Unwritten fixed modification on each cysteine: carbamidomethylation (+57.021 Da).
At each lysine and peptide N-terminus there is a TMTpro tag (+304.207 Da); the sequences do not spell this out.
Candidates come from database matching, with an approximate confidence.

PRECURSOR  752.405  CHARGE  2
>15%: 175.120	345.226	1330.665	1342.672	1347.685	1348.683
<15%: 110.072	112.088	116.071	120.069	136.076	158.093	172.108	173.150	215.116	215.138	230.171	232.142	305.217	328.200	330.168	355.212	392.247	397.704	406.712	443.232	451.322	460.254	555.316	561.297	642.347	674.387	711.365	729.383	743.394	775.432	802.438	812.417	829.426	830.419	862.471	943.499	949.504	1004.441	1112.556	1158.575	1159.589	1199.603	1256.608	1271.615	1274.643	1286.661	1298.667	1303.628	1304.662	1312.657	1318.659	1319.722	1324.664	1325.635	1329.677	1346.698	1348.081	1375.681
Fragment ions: y1 = 175.120, y2 = 232.142, y3 = 345.226, y4 = 460.254, y5 = 561.297, y6 = 674.387, y7 = 775.432, y8 = 862.471, y9 = 949.504, y10 = 1112.556, b1 = 392.247, b2 = 555.316, b3 = 642.347, b4 = 729.383, b5 = 830.419, b6 = 943.499, b8 = 1159.589, b10 = 1329.677, y1-NH3 = 158.093, y2-NH3 = 215.116, y3-NH3 = 328.200, y4-NH3 = 443.232, b4-H2O = 711.365, b5-H2O = 812.417, prec-H2O^2+ = 743.394, int(TL) = 215.138, int(LTD) = 330.168, R-NH3 immonium = 112.088, Y immonium = 136.076, intact tag = 305.217
Proposed sequence: SYSSTLTDLGR
Confidence: 99%
Other contenders: none in contention
Matched intensity: 50%
Bond coverage: 10 of 10
Protein match: Sorbin and SH3 domain-containing protein 2 (Sorbs2, Q3UTJ2)
Species: Mus musculus
Neutral mass: 1502.795 Da
Order taken from the database: none

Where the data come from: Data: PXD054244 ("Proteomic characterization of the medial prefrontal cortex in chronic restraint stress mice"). The sample material stems from Mus musculus. Experimental condition: material: medial prefrontal cortex. Enzymatic digestion was performed using trypsin. The instrument used was Orbitrap Fusion Lumos.